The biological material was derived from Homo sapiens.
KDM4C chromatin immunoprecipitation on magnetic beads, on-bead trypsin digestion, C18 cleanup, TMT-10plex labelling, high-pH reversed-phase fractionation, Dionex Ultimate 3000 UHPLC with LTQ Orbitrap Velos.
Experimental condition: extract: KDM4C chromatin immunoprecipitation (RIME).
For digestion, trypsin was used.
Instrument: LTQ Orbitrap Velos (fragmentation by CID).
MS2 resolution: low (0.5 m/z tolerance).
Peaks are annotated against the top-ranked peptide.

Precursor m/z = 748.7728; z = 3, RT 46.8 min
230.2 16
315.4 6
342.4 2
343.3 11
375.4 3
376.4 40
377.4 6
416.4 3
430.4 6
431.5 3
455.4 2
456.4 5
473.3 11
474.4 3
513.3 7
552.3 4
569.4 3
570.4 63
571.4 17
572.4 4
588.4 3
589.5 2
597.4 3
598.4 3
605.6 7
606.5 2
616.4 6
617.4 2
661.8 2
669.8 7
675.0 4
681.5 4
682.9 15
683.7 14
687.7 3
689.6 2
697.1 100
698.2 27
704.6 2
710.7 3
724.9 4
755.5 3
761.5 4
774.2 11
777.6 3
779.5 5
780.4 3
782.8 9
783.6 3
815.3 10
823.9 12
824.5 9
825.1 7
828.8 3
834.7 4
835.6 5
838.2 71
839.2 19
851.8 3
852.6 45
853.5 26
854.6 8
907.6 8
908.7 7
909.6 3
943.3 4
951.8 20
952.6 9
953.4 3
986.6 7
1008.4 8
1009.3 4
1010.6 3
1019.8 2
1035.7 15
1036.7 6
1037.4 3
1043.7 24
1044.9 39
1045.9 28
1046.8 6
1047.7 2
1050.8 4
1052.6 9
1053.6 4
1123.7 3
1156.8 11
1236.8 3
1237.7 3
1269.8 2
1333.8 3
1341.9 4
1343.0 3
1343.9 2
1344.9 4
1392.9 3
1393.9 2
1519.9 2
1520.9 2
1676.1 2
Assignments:
376.4 y(1) +K[+229.1629]
473.3 y(2) +P
570.4 y(3) +P
755.5 y(5) +GQ
852.6 y(6) +P
815.3 y(10)^2+
951.8 y(12)^2+ +SW
343.3 b(1) +[+229.1629]-L
430.4 b(2) +S
616.4 b(3) +W
779.5 b(4) +Y
907.6 b(5) +Q
1035.7 b(6) +Q
1392.9 b(7) +K[+229.1629]
697.1 b(7)^2+
774.2 b(9)^2+ +PG
838.2 b(10)^2+ +Q
598.4 b(3)-H2O
761.5 b(4)-H2O
315.4 a(1)
588.4 a(3)
377.4 y(1) iso1
474.4 y(2) iso1
571.4 y(3) iso1
617.4 b(3) iso1
780.4 b(4) iso1
853.5 y(6) iso1
1036.7 b(6) iso1
1393.9 b(7) iso1
Peptide matches:
1. [+229.1629]-LSWYQQK[+229.1629]PGQPPK[+229.1629] - 99%
PTMs: a TMT 6/10/11-plex tag on the N-terminus, a TMT 6/10/11-plex tag on K7 and a TMT 6/10/11-plex tag on K13; Calculated monoisotopic mass: 2243.3035 Da; Cleavages seen: 12 of 12; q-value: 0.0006; Observed mass: 2243.297 Da; Specificity: one end was not made by the enzyme